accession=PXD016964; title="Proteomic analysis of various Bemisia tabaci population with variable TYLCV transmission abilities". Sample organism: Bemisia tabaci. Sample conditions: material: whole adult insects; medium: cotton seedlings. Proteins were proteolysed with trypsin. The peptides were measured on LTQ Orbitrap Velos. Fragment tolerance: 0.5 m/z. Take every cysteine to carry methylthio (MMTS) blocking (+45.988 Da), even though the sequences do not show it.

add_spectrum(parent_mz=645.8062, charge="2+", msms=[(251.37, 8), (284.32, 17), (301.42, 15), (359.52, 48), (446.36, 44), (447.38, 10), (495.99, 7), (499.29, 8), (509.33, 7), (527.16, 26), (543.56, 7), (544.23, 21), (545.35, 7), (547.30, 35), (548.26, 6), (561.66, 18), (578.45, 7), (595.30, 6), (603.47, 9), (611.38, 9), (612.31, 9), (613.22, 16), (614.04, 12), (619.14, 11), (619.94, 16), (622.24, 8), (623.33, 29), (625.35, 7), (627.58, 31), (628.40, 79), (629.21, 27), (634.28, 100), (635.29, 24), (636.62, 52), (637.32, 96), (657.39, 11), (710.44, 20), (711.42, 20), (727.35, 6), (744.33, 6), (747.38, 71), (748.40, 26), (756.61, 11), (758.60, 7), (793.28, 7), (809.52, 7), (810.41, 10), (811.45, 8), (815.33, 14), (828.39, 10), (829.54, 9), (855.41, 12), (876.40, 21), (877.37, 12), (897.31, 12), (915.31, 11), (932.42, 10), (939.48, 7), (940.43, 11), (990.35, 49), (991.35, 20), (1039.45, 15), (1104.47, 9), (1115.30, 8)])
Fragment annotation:
* 446.36 = y4
* 547.30 = y5
* 634.28 = y6
* 747.38 = y7
* 876.40 = y8
* 990.35 = y9
* 495.99 = y9^2+
* 1104.47 = y10
* 544.23 = b4
* 657.39 = b5
* 744.33 = b6
* 932.42 = b8
* 527.16 = b4-NH3
* 727.35 = b6-NH3
* 828.39 = b7-NH3
* 915.31 = b8-NH3
* 636.62 = precursor-H2O^2+
* 447.38 = y4 isotope
* 545.35 = b4 isotope
* 548.26 = y5 isotope
* 635.29 = y6 isotope
* 748.40 = y7 isotope
* 877.37 = y8 isotope
* 991.35 = y9 isotope
Likeliest peptide: WNNELSTSPSR
Certainty: 0.99
Precursor error: -1.7 ppm
Matched intensity: 47%
Backbone bonds with an ion: 8 of 10
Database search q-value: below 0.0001
Stretches of unproven order: P9-R11